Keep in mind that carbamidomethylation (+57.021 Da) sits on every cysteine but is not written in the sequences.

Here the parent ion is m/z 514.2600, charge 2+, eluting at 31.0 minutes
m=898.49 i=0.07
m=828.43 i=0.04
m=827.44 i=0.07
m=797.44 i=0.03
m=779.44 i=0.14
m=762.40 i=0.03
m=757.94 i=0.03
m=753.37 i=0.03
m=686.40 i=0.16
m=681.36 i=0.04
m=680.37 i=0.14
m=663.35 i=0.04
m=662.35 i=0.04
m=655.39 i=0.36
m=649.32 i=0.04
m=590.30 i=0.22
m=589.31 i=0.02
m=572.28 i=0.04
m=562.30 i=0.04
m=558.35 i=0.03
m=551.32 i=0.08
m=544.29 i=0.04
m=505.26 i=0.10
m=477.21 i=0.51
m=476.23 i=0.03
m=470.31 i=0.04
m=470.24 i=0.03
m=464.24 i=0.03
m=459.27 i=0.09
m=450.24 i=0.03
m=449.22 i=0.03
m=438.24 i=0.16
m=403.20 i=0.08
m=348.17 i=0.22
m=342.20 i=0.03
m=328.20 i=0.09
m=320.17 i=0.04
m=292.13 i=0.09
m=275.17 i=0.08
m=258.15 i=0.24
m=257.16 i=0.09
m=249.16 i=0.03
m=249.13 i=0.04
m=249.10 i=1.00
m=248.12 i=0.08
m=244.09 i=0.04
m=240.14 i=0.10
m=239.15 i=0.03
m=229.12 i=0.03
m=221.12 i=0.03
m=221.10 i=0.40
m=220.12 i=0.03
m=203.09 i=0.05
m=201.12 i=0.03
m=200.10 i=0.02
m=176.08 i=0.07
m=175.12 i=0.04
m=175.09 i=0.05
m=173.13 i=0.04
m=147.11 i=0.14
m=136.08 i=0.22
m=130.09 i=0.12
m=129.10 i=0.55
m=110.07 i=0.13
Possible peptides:
1) [Gln->pyro-Glu]-QHVELYQK (good, 90%)
Formula: C47H70N12O14 | Precursor error: -7.8 ppm | Taxon: Homo sapiens | Precursor neutral mass: 1026.505 Da
Explained peaks:
| m/z | ion |
|---|---|
| 147.11 | y(1) |
| 275.17 | y(2) |
| 438.24 | y(3) |
| 551.32 | y(4) |
| 680.37 | y(5) |
| 779.44 | y(6) |
| 249.10 | b(2) |
| 348.17 | b(3) |
| 477.21 | b(4) |
| 590.30 | b(5) |
| 129.10 | y(1)-H2O |
| 130.09 | y(1)-NH3 |
| 257.16 | y(2)-H2O |
| 258.15 | y(2)-NH3 |
| 662.35 | y(5)-H2O |
| 762.40 | y(6)-NH3 |
| 898.49 | y(7)-H2O |
| 572.28 | b(5)-H2O |
| 221.10 | a(2) |
| 320.17 | a(3) |
| 562.30 | a(5) |
| 505.26 | precursor-H2O++ |
| 201.12 | VE-CO internal |
| 229.12 | VE internal |
| 292.13 | YQ internal |
| 342.20 | VEL internal |
| 110.07 | Imm-H |
| 136.08 | Imm-Y |

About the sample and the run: Organism: Homo sapiens. Fragmentation mode: HCD.